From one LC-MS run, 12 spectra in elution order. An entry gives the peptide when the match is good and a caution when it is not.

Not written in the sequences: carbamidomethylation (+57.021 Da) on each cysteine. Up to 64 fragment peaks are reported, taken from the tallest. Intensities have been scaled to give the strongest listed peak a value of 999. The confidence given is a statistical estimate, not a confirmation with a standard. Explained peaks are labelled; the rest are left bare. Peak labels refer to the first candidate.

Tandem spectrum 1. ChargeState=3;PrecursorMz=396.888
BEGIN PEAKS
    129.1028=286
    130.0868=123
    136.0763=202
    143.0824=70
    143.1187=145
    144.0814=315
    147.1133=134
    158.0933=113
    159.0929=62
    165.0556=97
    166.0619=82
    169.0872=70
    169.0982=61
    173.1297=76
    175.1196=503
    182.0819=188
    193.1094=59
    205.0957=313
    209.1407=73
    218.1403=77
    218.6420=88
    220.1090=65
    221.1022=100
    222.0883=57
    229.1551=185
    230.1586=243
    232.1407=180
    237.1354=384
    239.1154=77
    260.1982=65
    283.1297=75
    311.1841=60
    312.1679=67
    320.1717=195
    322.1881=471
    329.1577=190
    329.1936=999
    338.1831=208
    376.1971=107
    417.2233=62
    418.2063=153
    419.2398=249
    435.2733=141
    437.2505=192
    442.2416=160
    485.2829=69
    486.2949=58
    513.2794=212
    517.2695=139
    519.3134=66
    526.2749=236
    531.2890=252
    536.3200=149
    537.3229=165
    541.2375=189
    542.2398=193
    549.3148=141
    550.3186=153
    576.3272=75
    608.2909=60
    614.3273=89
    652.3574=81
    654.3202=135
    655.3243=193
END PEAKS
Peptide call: unknown
Measured neutral mass: 1187.642 Da

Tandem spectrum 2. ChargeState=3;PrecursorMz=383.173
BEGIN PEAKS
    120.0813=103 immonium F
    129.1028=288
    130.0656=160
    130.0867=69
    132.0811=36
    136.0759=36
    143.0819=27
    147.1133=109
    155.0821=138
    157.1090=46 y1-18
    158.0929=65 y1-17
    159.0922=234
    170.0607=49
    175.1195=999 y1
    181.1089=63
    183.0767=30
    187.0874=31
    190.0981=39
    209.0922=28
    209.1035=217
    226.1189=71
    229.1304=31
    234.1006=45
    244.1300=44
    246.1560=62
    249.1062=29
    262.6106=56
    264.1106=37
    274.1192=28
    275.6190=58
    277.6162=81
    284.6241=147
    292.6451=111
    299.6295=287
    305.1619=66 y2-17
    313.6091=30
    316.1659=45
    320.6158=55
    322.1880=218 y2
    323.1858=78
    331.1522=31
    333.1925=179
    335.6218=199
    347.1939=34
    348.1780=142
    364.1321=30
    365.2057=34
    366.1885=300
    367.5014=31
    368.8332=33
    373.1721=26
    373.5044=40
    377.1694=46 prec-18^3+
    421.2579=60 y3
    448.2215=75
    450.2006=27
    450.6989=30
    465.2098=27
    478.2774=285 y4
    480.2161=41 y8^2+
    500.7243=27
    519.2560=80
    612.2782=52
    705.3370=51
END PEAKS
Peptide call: STLQSDGVFR plus a calcium ion in place of two protons (+37.947 Da), site not determined
Certainty: fairly high
From protein: Photosystem II CP47 reaction center protein (psbB, P37255)
Position in protein: 435-444
Measured neutral mass: 1146.497 Da

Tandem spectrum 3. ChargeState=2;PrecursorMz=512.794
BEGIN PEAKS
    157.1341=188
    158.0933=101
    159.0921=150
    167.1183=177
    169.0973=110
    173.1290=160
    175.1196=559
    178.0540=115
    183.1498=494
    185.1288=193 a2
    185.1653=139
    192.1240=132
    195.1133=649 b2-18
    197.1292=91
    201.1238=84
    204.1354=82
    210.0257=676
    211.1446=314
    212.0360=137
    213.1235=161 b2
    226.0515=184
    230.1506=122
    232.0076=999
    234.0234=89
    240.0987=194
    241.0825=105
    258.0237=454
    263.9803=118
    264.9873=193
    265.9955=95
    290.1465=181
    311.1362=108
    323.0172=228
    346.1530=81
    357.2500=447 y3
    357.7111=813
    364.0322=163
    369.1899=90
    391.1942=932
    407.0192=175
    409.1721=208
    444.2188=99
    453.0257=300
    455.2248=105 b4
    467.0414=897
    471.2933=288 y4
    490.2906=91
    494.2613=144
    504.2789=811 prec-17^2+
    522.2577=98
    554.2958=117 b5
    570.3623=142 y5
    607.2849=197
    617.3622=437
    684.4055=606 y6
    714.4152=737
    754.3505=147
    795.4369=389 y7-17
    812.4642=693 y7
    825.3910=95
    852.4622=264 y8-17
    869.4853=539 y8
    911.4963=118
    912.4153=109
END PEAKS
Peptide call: [+42.0106]-IGQNVNPIK
Certainty: fairly high
Molecular formula: C45H77N13O14
Calculated mass: 1023.5713 Da
From protein: Photosystem I reaction center subunit II, chloroplastic (psaD, Q39615)
Position in protein: 175-183
Measured neutral mass: 1023.573 Da

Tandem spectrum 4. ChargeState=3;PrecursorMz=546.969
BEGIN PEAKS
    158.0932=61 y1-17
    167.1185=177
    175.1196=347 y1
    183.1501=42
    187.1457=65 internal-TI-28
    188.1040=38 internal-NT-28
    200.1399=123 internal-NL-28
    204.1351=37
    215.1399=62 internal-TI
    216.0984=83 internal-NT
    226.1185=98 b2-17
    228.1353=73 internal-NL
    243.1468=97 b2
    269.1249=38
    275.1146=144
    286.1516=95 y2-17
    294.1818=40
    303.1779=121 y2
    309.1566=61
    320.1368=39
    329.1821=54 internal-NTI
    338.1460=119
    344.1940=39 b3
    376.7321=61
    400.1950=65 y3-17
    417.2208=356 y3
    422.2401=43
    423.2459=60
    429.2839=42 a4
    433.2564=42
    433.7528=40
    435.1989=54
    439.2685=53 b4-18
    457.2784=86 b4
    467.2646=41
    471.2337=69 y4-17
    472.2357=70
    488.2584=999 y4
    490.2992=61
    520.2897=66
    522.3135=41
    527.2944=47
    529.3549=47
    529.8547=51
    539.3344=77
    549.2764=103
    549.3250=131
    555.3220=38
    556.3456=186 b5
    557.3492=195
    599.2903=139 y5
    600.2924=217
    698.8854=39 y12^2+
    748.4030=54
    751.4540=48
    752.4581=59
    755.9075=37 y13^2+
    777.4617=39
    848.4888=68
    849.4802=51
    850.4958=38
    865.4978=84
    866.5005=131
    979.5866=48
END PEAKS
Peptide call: KNTIVKNLEE[-18.0106]ANQR
Certainty: medium
Close rivals: KNTIVKNLE[-18.0106]EANQR - very low
Too few site-determining ions to place the modification firmly.
From protein: ATP synthase subunit b, chloroplastic (atpF, Q8HTL5)
Position in protein: 53-66
Measured neutral mass: 1637.885 Da

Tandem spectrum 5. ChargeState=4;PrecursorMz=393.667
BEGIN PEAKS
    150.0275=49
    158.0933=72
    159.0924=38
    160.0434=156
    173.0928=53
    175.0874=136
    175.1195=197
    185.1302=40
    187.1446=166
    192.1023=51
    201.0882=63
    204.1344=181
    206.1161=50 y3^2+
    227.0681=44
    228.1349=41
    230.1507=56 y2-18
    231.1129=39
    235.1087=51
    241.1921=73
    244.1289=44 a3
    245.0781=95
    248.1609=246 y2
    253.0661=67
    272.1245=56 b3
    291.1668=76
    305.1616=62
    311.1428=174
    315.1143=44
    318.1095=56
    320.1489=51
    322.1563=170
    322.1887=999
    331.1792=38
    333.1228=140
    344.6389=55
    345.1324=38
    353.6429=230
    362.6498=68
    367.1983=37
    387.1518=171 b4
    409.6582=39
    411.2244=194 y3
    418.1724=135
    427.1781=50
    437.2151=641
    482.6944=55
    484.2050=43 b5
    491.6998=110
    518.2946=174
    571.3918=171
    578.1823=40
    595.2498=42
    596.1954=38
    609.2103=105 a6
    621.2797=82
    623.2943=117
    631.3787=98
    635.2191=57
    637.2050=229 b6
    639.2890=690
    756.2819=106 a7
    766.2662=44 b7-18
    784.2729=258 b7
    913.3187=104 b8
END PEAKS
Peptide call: AAEDPEFETFYTK and an aluminium ion in place of three protons (+23.958 Da), position not fixed by the fragments
Certainty: fairly high
From protein: Photosystem II D2 protein (psbD, P06007)
Position in protein: 305-317
Measured neutral mass: 1570.639 Da

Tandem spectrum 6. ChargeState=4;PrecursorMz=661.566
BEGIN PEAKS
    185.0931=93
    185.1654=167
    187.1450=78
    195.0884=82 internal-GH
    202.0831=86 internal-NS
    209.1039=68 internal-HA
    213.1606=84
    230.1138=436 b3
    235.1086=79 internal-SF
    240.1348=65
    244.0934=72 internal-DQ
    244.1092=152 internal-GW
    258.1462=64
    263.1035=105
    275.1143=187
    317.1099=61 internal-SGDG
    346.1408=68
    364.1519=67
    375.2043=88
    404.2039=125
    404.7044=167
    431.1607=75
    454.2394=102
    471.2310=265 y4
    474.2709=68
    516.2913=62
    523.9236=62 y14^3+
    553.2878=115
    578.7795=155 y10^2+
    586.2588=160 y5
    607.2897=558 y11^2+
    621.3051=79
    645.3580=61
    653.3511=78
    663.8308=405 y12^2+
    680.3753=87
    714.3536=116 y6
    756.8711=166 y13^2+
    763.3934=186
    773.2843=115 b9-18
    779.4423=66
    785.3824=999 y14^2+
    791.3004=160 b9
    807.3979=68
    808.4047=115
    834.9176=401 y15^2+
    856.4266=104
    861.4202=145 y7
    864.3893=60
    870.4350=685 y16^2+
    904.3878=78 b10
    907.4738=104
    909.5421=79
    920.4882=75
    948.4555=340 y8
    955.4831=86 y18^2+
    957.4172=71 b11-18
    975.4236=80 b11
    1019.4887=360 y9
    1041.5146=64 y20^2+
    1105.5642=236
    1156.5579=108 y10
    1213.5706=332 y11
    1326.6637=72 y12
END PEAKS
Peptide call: TGAMNSGDGIAVGWLGHASFKDQE[-18.0106]GR
Certainty: medium
Close rivals: TGAMNSGDGIAVGWLGHASFKD[-18.0106]QEGR - very low
Too few site-determining ions to place the modification firmly.
From protein: Photosystem II CP47 reaction center protein (psbB, P37255)
Position in protein: 327-352
Measured neutral mass: 2642.235 Da

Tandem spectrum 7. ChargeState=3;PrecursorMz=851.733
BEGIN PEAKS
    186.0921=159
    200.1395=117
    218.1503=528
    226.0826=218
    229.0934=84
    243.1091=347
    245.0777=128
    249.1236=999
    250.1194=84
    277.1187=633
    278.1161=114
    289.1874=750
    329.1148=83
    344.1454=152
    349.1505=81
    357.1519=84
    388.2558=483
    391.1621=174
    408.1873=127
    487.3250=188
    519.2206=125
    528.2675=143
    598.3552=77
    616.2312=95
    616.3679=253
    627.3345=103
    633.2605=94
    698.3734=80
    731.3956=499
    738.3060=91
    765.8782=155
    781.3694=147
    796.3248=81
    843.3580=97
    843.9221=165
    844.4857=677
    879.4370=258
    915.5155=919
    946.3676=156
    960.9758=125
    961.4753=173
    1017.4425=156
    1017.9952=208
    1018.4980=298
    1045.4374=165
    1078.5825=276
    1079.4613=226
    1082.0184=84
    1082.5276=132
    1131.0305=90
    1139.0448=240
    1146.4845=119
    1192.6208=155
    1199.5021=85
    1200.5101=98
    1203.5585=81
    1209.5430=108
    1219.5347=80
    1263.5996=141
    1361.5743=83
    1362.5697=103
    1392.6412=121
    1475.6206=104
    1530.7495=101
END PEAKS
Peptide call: no reliable match
Measured neutral mass: 2552.177 Da

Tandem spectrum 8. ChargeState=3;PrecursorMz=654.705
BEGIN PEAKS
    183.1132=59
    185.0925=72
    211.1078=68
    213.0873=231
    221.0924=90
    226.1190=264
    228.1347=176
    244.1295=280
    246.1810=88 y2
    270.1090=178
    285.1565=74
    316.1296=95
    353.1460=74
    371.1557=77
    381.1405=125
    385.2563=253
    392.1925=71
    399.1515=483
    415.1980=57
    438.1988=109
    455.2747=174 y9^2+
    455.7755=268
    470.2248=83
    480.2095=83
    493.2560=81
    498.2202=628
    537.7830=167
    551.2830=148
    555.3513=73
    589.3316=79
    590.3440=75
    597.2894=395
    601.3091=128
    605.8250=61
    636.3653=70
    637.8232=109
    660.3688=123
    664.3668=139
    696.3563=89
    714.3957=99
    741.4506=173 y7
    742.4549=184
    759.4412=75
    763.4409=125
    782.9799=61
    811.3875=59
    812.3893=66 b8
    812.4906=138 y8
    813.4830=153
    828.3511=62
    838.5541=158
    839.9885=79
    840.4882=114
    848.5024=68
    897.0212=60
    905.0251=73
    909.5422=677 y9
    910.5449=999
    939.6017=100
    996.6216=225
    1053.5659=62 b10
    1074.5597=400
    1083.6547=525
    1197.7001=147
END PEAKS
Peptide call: [+27.9949]-ANGEVVVDKIPAGPDLIVK
Certainty: very low
Measured neutral mass: 1961.093 Da

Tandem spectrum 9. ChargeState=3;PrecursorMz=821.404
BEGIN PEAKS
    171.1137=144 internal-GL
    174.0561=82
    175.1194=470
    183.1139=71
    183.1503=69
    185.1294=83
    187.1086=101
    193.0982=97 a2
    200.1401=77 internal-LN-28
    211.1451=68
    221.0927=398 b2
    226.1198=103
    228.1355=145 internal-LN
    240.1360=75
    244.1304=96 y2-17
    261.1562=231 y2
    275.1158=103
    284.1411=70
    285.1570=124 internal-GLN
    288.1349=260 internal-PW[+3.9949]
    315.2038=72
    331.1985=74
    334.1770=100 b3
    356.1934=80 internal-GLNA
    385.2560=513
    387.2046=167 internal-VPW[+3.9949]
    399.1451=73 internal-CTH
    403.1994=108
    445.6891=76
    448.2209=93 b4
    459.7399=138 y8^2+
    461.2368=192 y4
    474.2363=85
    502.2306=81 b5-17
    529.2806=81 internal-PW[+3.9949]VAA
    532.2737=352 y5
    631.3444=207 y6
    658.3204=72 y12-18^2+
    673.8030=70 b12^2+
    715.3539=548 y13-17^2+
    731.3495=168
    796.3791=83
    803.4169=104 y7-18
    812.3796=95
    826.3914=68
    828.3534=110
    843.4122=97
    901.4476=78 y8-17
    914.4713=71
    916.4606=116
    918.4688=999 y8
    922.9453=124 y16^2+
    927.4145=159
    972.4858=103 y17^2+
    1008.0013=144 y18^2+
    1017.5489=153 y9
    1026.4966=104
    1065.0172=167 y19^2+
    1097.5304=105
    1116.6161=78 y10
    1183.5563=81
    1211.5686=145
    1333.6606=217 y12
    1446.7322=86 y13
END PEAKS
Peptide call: YGLNAVCTHLGCVVPW[+3.9949]VAAENK
Certainty: fairly high
Molecular formula: C108H168N30O32S2
Calculated mass: 2461.1882 Da
From protein: Cytochrome b6-f complex iron-sulfur subunit, chloroplastic (petC, P49728)
Position in protein: 128-149
Measured neutral mass: 2461.190 Da

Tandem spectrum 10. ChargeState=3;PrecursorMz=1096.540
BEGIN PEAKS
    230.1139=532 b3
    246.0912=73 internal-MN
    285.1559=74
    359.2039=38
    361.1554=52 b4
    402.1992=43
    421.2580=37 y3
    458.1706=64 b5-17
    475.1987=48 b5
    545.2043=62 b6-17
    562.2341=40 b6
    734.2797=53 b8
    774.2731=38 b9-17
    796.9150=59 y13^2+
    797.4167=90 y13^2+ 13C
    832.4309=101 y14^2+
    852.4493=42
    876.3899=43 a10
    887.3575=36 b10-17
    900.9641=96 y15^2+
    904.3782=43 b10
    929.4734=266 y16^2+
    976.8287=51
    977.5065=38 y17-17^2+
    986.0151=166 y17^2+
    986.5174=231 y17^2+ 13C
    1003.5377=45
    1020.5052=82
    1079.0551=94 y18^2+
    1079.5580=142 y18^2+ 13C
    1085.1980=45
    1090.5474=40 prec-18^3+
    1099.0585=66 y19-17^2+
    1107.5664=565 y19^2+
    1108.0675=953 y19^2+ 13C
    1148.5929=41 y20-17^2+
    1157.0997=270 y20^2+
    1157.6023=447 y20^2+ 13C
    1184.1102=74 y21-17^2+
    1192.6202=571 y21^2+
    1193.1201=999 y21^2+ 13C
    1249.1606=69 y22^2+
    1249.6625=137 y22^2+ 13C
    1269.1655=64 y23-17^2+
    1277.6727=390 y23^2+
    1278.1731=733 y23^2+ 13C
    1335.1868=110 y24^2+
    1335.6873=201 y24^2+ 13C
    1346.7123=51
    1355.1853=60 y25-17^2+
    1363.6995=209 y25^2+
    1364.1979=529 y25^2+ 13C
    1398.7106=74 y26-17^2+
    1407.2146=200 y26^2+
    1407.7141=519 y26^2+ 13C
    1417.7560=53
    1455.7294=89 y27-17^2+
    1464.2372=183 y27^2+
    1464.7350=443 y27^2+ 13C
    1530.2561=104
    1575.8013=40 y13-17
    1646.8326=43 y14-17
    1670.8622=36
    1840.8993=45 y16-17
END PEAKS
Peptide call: TGAMNSGDGIAVGWLGHASFKDQE[-18.0106]GRELFVR
Certainty: very low
Close rivals: TGAMNSGDGIAVGWLGHASFKDQEGRE[-18.0106]LFVR - very low; TGAMNSGDGIAVGWLGHASFKD[-18.0106]QEGRELFVR - very low; TGAMNSGDGIAVGWLGHAS[-18.0106]FKDQEGRELFVR - very low
Too few site-determining ions to place the modification firmly.
From protein: Photosystem II CP47 reaction center protein (psbB, P37255)
Position in protein: 327-357
Measured neutral mass: 3286.598 Da

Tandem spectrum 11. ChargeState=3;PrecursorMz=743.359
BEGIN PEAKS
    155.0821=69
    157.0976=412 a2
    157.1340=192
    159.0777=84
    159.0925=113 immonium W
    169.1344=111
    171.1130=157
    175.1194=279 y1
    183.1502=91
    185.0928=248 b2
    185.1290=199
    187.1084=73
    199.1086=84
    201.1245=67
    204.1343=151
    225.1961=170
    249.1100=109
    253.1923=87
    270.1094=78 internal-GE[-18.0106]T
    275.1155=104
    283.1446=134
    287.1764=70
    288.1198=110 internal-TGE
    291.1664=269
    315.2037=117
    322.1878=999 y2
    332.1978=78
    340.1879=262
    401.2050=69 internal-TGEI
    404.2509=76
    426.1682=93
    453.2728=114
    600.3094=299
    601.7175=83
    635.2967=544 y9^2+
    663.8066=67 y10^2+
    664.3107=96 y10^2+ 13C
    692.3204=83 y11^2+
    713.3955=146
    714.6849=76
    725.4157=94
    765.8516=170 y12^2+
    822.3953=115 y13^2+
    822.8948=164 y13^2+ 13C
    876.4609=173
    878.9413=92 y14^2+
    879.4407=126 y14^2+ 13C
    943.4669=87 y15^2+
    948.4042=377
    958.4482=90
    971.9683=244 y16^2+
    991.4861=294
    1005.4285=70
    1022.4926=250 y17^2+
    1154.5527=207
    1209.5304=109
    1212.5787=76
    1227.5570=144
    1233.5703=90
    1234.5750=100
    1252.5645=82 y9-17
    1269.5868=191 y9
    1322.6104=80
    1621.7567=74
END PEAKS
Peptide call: SPTGEIIFGGE[-18.0106]TMRFWDFR
Certainty: low
Close rivals: SPTGEIIFGGETMRFWD[-18.0106]FR - very low; SPTGEIIFGGET[-18.0106]MRFWDFR - very low
Too few site-determining ions to place the modification firmly.
From protein: Photosystem II CP43 reaction center protein (psbC, P10898)
Position in protein: 332-350
Measured neutral mass: 2227.055 Da

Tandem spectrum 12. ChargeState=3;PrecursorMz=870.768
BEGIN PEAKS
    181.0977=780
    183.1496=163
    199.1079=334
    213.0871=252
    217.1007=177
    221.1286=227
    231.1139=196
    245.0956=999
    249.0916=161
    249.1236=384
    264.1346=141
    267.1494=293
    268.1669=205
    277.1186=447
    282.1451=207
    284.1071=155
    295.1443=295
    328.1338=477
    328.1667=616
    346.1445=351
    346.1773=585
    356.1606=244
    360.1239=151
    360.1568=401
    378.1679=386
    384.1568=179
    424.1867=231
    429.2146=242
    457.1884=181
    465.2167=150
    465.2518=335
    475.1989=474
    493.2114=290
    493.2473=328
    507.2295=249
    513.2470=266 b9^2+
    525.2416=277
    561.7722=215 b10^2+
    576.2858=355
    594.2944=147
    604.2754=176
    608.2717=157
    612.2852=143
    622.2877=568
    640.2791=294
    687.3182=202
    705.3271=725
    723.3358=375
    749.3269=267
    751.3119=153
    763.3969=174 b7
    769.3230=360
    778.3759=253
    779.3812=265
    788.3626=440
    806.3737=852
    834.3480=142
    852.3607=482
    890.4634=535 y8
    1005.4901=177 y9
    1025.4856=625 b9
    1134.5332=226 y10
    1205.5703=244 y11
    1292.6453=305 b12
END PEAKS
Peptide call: [+26.0157]-LHPGGQFFDPLGLAEDPDAFAELK
Certainty: very low
Measured neutral mass: 2609.282 Da

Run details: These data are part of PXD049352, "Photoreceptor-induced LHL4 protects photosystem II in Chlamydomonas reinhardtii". Organism of origin: Chlamydomonas reinhardtii. The study examines how the LHC-like protein LHL4, induced by UV-B and blue light photoreceptor signalling in Chlamydomonas reinhardtii, protects photosystem II under light stress. Crosslinking mass spectrometry was applied to LHL4-containing blue native gel bands from thylakoids to map its interaction with monomeric photosystem II core complexes. Digested with trypsin. Measurements were performed with Orbitrap Exploris 480 as the instrument.